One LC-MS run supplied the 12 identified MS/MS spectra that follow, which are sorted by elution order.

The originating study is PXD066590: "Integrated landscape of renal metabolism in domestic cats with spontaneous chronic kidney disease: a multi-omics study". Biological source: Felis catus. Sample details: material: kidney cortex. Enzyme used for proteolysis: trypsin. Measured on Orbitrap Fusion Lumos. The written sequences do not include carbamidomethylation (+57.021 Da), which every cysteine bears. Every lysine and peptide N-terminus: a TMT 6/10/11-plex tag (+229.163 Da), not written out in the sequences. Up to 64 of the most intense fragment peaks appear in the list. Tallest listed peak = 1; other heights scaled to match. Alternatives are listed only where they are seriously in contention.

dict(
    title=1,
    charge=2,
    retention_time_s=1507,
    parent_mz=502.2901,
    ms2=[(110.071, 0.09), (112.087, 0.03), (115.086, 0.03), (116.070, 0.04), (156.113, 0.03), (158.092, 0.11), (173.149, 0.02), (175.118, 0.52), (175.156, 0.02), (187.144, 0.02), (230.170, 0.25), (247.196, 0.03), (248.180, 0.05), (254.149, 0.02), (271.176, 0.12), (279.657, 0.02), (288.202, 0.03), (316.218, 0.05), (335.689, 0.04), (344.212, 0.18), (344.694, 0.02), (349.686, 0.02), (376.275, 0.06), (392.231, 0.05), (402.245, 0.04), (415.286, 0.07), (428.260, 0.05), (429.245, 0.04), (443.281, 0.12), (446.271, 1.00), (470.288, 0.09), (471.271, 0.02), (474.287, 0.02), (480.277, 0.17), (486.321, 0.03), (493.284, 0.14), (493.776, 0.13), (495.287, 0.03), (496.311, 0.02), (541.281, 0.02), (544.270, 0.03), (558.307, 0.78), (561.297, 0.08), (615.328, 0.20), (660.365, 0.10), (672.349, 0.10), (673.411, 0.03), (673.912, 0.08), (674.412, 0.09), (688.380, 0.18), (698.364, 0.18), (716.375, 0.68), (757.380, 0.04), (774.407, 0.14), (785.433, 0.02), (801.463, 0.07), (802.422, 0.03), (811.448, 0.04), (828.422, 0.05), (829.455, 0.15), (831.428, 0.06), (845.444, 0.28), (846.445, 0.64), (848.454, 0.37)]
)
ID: NVDGTIR
Confidence in the match: 99%
Chemical formula: C39[13C]4H75N12[15N]O14
Calculated mass: 1002.5661 Da
Intensity explained: 65%
Residues whose order the peaks leave open: none
Peaks accounted for: 446.271: y4 | 558.307: b3 | 716.375: b5 | 175.118: y1 | 230.170: cleaved tag | 615.328: b4 | 344.212: b1 | 698.364: b5-H2O | 688.380: a5 | 829.455: b6 | 493.284: prec-H2O²⁺ | 493.776: prec-NH3²⁺ | 271.176: y2-NH3 | 443.281: b2 | 158.092: y1-NH3 | 660.365: y6 | 561.297: y5 | 801.463: a6 | 415.286: a2 | 428.260: y4-H2O | 316.218: a1 | 811.448: b6-H2O | 429.245: y4-NH3 | 288.202: y2 | 112.087: immonium R-NH3 | 544.270: y5-NH3 | 541.281: b3-NH3

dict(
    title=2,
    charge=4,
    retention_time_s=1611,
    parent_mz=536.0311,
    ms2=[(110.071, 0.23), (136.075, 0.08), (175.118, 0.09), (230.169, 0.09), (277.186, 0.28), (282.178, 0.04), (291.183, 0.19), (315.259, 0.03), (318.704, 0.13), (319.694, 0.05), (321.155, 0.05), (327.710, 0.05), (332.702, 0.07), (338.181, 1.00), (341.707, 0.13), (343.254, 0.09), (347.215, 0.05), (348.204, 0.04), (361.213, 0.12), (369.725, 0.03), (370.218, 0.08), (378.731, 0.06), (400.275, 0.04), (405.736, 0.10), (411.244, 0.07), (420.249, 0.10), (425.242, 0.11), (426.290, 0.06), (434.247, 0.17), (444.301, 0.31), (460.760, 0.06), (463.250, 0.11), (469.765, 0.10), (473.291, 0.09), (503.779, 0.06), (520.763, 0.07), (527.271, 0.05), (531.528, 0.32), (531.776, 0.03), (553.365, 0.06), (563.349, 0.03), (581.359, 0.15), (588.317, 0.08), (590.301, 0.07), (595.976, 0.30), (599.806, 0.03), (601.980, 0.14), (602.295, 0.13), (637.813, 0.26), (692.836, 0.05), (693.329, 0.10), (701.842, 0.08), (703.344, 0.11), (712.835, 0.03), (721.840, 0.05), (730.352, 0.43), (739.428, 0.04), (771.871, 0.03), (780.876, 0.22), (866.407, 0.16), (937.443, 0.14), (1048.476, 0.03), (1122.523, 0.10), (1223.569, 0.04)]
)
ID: ITHTGQAYDDKDYR
Confidence in the match: 99%
Chemical formula: C88[13C]8H147N23[15N]2O30
Calculated mass: 2140.0955 Da
Intensity explained: 75%
Residues whose order the peaks leave open: K11-D12
Peaks accounted for: 338.181: y2 | 730.352: y10²⁺ | 531.528: prec-H2O⁴⁺ | 444.301: b2 | 637.813: y8²⁺ | 110.071: immonium H | 780.876: y11²⁺ | 291.183: b3²⁺ | 434.247: b6²⁺ | 581.359: b3 | 601.980: b12³⁺ | 341.707: b4²⁺ | 602.295: y7²⁺ | 361.213: b5-H2O²⁺ | 703.344: DDKD internal | 425.242: b6-H2O²⁺ | 463.250: y5²⁺ | 469.765: b7²⁺ | 693.329: y9-NH3²⁺ | 405.736: y4²⁺ | 343.254: b1 | 230.169: cleaved tag | 175.118: y1 | 473.291: DK internal | 701.842: y9²⁺ | 588.317: DDK internal | 370.218: b5²⁺ | 136.075: immonium Y | 332.702: b4-H2O²⁺ | 520.763: y6²⁺ | 460.760: b7-H2O²⁺ | 426.290: b2-H2O | 553.365: a3 | 321.155: y2-NH3 | 721.840: y10-NH3²⁺ | 692.836: y9-H2O²⁺ | 739.428: b5 | 282.178: b3-H2O²⁺ | 315.259: a1 | 771.871: y11-H2O²⁺ | 531.776: prec-NH3⁴⁺ | 563.349: b3-H2O | 599.806: b9-H2O²⁺

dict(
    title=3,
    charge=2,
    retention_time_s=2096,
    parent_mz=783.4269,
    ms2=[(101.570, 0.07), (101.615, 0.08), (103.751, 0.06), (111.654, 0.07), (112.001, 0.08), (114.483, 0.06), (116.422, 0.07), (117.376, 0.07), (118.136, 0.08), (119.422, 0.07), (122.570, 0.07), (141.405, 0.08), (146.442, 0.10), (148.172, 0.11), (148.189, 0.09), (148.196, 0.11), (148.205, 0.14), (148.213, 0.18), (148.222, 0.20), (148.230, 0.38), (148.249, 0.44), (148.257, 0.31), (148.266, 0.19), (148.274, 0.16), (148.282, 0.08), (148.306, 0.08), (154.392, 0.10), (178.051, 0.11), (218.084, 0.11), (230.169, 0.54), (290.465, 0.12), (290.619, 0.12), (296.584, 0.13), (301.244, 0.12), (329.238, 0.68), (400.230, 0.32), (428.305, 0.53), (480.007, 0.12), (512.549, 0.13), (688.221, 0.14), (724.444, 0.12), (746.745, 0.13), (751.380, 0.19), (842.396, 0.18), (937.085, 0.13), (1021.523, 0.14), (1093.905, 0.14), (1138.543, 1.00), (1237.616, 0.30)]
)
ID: VVPAQPSEEGPAR
Confidence in the match: 90%
Chemical formula: C65[13C]4H113N18[15N]O22
Calculated mass: 1564.8412 Da
Intensity explained: 41%
Residues whose order the peaks leave open: P3-Q5, P6-E9, G10-R13
Peaks accounted for: 1138.543: y11 | 329.238: b1 | 230.169: cleaved tag | 428.305: b2 | 400.230: y4 | 1237.616: y12 | 842.396: y8 | 301.244: a1

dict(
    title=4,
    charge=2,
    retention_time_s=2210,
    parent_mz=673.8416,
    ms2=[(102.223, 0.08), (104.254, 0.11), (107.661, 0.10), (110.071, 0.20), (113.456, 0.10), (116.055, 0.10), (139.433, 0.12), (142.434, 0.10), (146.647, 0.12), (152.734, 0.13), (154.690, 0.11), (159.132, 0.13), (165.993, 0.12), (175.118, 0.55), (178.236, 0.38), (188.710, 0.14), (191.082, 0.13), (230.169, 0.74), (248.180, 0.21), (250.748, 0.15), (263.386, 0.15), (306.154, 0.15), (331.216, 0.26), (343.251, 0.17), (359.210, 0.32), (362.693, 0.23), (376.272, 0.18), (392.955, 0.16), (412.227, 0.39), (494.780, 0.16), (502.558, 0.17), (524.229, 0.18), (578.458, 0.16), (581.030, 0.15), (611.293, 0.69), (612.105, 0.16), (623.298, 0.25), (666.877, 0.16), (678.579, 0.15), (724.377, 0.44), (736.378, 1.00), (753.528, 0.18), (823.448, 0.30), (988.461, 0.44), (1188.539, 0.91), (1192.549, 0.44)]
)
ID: EHDLVMSMR
Confidence in the match: 99%
Chemical formula: C53[13C]4H96N15[15N]O17S2
Calculated mass: 1345.6685 Da
Intensity explained: 52%
Residues whose order the peaks leave open: H2-D3, M6-S7
Peaks accounted for: 736.378: y6 | 230.169: cleaved tag | 611.293: b3 | 175.118: y1 | 988.461: y8 | 724.377: b4 | 412.227: b5²⁺ | 359.210: b1 | 823.448: b5 | 331.216: a1 | 623.298: y5 | 362.693: b4²⁺ | 110.071: immonium H | 524.229: y4 | 306.154: y2

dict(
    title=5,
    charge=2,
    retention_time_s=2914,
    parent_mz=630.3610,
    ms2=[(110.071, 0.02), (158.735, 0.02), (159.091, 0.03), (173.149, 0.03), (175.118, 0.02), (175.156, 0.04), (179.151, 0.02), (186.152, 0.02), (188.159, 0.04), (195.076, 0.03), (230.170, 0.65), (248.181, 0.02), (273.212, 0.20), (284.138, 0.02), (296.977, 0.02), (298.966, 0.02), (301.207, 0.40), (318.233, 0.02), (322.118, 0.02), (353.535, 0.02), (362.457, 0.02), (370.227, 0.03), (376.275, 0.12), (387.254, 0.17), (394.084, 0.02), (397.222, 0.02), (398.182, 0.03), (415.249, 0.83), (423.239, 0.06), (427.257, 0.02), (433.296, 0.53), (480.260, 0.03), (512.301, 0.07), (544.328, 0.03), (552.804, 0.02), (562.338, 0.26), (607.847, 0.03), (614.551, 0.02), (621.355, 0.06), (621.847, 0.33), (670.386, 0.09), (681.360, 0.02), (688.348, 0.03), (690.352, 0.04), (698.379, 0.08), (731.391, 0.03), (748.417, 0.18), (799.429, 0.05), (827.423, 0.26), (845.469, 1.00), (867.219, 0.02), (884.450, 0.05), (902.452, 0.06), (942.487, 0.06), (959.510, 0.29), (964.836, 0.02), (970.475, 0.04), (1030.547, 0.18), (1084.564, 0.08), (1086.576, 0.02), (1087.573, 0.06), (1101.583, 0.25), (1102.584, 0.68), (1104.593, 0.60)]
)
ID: ANPWEGK
Confidence in the match: 99%
Chemical formula: C52[13C]8H92N12[15N]2O15
Calculated mass: 1258.7076 Da
Intensity explained: 70%
Residues whose order the peaks leave open: none
Peaks accounted for: 845.469: y5 | 415.249: b2 | 230.170: cleaved tag | 433.296: y2 | 301.207: b1 | 621.847: prec-NH3²⁺ | 959.510: y6 | 562.338: y3 | 827.423: b5 | 273.212: a1 | 748.417: y4 | 387.254: a2 | 376.275: y1 | 670.386: a4 | 698.379: b4 | 512.301: b3 | 621.355: prec-H2O²⁺ | 423.239: y5²⁺ | 942.487: y6-NH3 | 799.429: a5 | 884.450: b6 | 544.328: y3-H2O | 159.091: immonium W | 480.260: y6²⁺ | 731.391: y4-NH3 | 398.182: NPW internal | 681.360: b4-NH3 | 284.138: PW internal

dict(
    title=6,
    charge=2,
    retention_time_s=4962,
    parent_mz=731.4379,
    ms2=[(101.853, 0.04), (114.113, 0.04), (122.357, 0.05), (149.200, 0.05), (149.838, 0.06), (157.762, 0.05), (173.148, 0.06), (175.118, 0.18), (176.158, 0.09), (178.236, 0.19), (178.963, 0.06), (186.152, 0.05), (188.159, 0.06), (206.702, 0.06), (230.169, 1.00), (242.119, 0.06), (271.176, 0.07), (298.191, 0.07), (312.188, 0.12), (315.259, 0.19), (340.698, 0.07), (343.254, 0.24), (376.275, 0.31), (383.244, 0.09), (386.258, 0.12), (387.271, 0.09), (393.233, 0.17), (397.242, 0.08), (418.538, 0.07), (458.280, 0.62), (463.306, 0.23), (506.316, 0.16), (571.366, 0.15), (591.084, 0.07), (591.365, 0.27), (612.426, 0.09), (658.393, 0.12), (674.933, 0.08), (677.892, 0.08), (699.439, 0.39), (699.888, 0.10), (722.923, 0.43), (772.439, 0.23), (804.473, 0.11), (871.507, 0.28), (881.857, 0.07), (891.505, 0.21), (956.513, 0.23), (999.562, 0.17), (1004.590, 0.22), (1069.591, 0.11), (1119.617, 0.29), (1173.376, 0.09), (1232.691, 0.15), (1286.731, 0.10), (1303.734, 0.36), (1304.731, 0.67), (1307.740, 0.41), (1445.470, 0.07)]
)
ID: LDLSNVQSK
Confidence in the match: 99%
Chemical formula: C58[13C]8H114N14[15N]2O20
Calculated mass: 1460.8604 Da
Intensity explained: 49%
Residues whose order the peaks leave open: none
Peaks accounted for: 230.169: cleaved tag | 458.280: b2 | 722.923: prec-NH3²⁺ | 376.275: y1 | 1119.617: y8 | 871.507: b6 | 591.365: y3 | 343.254: b1 | 463.306: y2 | 772.439: b5 | 1004.590: y7 | 891.505: y6 | 315.259: a1 | 999.562: b7 | 571.366: b3 | 658.393: b4 | 804.473: y5

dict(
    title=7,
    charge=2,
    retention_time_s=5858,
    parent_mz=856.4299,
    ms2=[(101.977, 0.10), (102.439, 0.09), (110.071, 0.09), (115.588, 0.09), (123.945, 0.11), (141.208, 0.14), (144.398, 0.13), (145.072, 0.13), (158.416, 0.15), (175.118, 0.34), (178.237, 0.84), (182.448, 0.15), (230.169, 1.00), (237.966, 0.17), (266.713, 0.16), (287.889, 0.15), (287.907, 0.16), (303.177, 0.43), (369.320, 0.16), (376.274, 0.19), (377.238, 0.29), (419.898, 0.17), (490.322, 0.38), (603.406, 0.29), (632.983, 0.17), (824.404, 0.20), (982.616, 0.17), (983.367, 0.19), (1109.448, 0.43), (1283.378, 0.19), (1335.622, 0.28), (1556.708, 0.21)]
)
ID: FLLACETESEQR
Confidence in the match: 90%
Chemical formula: C70[13C]4H119N18[15N]O25S
Calculated mass: 1710.8450 Da
Intensity explained: 44%
Residues whose order the peaks leave open: A4-E10
Peaks accounted for: 230.169: cleaved tag | 1109.448: y9 | 303.177: y2 | 490.322: b2 | 175.118: y1 | 603.406: b3 | 377.238: b1 | 1335.622: y11

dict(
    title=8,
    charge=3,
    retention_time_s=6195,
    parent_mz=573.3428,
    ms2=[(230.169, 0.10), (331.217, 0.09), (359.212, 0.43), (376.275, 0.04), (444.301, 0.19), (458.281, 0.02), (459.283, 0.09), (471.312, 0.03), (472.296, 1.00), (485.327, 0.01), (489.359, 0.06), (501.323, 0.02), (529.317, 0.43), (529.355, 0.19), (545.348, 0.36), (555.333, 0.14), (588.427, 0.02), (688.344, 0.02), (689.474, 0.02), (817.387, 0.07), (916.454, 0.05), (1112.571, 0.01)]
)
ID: QQSDEVLTVIK
Confidence in the match: 90%
Chemical formula: C70[13C]8H134N16[15N]2O24
Calculated mass: 1717.0027 Da
Intensity explained: 11%
Residues whose order the peaks leave open: Q1-D4
Peaks accounted for: 230.169: cleaved tag | 817.387: b5 | 489.359: y2 | 916.454: b6 | 376.275: y1 | 689.474: y4 | 588.427: y3 | 688.344: b4 | 1112.571: b8-H2O

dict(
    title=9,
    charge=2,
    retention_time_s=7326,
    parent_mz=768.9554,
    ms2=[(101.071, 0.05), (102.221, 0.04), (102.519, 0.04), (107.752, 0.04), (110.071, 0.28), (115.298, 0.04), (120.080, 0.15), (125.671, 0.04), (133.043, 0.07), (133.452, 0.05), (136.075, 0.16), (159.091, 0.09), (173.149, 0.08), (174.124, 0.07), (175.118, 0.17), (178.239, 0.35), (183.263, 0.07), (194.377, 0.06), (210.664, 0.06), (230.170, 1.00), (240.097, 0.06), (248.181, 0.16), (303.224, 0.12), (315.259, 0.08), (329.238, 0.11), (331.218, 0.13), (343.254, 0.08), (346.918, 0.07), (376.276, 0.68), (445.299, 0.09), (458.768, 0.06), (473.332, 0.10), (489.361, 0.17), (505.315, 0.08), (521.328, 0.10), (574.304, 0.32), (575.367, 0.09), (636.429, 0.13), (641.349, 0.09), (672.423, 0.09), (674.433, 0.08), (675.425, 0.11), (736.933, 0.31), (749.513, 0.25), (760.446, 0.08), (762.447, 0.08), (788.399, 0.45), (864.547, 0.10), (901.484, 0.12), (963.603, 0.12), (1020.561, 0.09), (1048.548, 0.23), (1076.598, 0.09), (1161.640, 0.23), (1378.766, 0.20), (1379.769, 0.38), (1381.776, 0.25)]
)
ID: TQDVDLFIK
Confidence in the match: 99%
Chemical formula: C65[13C]8H119N13[15N]2O20
Calculated mass: 1535.8965 Da
Intensity explained: 50%
Residues whose order the peaks leave open: Q2-D3
Peaks accounted for: 230.170: cleaved tag | 376.276: y1 | 788.399: b5 | 574.304: b3 | 749.513: y4 | 1161.640: b8 | 1048.548: b7 | 489.361: y2 | 120.080: immonium F | 331.218: b1 | 636.429: y3 | 963.603: y6 | 901.484: b6 | 303.224: a1 | 864.547: y5 | 1020.561: a7 | 760.446: prec-NH3²⁺ | 101.071: immonium Q

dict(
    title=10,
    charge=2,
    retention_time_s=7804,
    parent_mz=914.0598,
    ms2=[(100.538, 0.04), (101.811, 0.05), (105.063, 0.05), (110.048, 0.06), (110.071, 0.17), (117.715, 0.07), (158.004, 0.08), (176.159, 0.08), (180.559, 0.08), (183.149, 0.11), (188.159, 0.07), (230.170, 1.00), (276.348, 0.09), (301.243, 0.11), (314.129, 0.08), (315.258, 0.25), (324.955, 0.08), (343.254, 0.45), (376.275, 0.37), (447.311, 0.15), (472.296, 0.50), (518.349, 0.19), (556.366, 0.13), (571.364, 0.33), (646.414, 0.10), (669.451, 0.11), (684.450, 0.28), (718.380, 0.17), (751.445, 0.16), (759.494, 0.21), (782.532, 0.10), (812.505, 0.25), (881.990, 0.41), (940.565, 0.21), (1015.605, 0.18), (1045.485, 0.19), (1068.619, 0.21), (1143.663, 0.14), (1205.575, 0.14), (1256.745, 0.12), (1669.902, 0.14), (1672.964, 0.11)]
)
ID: LEVLQQQLQAAK
Confidence in the match: 99%
Chemical formula: C76[13C]8H145N19[15N]2O23
Calculated mass: 1826.1031 Da
Intensity explained: 63%
Residues whose order the peaks leave open: none
Peaks accounted for: 230.170: cleaved tag | 472.296: b2 | 343.254: b1 | 376.275: y1 | 571.364: b3 | 684.450: b4 | 315.258: a1 | 812.505: b5 | 940.565: b6 | 759.494: y5 | 1068.619: b7 | 518.349: y3 | 1015.605: y7 | 447.311: y2 | 1143.663: y8 | 1256.745: y9 | 646.414: y4
Likely co-fragmented peptide: IVNLLPDDAVNSATR, charge 2, m/z 914.01; its peaks: 556.366: b3 | 669.451: b4 | 718.380: y7 | 782.532: b5 | 1045.485: y10

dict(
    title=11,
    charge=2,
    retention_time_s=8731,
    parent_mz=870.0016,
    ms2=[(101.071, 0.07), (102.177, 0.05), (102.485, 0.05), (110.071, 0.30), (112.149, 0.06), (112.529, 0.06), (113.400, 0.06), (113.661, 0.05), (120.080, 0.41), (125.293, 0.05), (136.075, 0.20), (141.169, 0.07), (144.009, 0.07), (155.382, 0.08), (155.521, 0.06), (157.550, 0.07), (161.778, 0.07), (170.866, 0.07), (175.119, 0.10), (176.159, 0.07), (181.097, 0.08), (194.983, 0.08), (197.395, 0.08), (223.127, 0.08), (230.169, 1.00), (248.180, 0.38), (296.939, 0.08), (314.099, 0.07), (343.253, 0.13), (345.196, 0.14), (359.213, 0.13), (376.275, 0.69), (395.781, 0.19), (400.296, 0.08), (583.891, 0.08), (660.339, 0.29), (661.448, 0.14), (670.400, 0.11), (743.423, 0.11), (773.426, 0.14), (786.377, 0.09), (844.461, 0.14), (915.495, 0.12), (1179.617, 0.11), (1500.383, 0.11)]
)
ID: DLSDLAAYTALK
Confidence in the match: 99%
Chemical formula: C73[13C]8H133N15[15N]2O24
Calculated mass: 1737.9918 Da
Intensity explained: 44%
Residues whose order the peaks leave open: L2-D4, A10-L11
Peaks accounted for: 230.169: cleaved tag | 376.275: y1 | 660.339: b4 | 136.075: immonium Y | 773.426: b5 | 844.461: b6 | 661.448: y4 | 345.196: b1 | 915.495: b7 | 1179.617: b9

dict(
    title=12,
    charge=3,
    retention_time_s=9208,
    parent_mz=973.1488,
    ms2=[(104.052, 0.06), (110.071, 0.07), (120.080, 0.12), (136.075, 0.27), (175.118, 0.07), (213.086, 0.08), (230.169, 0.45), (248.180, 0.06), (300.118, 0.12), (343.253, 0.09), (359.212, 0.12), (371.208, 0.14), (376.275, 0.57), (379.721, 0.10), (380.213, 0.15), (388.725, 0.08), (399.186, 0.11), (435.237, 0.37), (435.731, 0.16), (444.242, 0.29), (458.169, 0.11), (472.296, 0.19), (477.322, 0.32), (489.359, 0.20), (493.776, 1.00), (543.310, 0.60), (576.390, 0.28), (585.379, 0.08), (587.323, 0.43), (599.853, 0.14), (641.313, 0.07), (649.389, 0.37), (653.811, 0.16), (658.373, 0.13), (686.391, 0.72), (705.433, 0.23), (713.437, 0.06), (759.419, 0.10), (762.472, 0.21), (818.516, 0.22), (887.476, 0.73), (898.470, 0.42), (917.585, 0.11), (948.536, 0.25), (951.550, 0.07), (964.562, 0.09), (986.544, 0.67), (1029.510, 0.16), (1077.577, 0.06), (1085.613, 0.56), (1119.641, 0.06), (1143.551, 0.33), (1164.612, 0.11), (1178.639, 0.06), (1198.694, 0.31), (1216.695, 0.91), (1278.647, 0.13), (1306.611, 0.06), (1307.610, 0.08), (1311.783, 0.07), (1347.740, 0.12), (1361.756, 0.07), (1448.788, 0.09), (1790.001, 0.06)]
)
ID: LEDVPDMNYFSVNSEGEICIK
Confidence in the match: 99%
Chemical formula: C122[13C]8H203N27[15N]2O42S2
Calculated mass: 2916.4291 Da
Intensity explained: 37%
Residues whose order the peaks leave open: P5-D6, F10-V12, G16-E17
Peaks accounted for: 686.391: b4 | 376.275: y1 | 230.169: cleaved tag | 587.323: b3 | 898.470: b6 | 649.389: y3 | 1143.551: b8 | 136.075: immonium Y | 948.536: y6 | 762.472: y4 | 489.359: y2 | 472.296: b2 | 1029.510: b7 | 1278.647: y9 | 120.080: immonium F | 458.169: PDMN internal | 1164.612: y8 | 343.253: b1 | 1307.610: b9 M+1 | 1077.577: y7 | 1306.611: b9 | 104.052: immonium M
Likely co-fragmented peptide: LNSNTQVVLLSATMPSDVLEVTK, charge 3, m/z 973.22; its peaks: 477.322: y2 | 576.390: y3 | 658.373: b4 | 705.433: y4 | 759.419: b5 | 818.516: y5 | 887.476: b6 | 917.585: y6 | 986.544: b7 | 1085.613: b8 | 1119.641: y8 | 1198.694: b9 | 1216.695: y9 | 1311.783: b10 | 1347.740: y10 | 1448.788: y11